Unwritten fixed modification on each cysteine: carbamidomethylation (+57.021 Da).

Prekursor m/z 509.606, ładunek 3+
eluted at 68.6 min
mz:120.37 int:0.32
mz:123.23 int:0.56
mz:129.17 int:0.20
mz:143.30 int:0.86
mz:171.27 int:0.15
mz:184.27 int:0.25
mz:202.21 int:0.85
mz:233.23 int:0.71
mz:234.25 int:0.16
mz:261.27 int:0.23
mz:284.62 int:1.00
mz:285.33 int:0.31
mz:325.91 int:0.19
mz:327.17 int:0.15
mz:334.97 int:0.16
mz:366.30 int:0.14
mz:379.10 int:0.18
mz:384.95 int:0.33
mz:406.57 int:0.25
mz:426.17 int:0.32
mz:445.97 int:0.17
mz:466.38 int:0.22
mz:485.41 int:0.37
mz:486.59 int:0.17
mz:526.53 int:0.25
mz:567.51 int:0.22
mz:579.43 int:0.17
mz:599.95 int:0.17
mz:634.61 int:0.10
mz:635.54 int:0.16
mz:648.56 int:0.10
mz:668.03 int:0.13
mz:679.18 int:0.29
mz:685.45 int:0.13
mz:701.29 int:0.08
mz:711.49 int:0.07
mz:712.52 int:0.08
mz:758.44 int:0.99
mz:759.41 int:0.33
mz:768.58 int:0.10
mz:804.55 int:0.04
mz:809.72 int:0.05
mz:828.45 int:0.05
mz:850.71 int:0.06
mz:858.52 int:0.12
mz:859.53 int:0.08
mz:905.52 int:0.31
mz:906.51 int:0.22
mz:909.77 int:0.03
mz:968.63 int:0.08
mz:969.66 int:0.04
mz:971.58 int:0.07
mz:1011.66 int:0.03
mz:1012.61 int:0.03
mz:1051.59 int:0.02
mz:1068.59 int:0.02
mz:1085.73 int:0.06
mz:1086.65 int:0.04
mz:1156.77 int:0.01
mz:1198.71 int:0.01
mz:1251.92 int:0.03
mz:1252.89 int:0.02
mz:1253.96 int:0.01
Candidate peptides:
  GLSALNLFFECKK - 99%
Elemental formula: C70H111N17O19S; Theoretical neutral mass: 1525.7963 Da; Cleavages seen: 7 of 12; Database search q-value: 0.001
Assigned peaks: {"a2": 143.30, "imm(F)": 120.37, "y11 2+": 679.18, "y1-H2O": 129.17, "y9 2+": 599.95, "y10 2+": 635.54, "b2": 171.27, "y6": 858.52, "y6 isotope": 859.53, "y7": 971.58, "y5": 711.49, "y8": 1085.73, "y8 isotope": 1086.65, "y8-NH3": 1068.59, "y9": 1198.71}

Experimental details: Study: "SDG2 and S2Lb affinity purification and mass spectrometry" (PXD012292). Sample species: Arabidopsis thaliana. Protease for the digest: trypsin. MS/MS acquired on Orbitrap Fusion. Fragment tolerance: 0.5 m/z.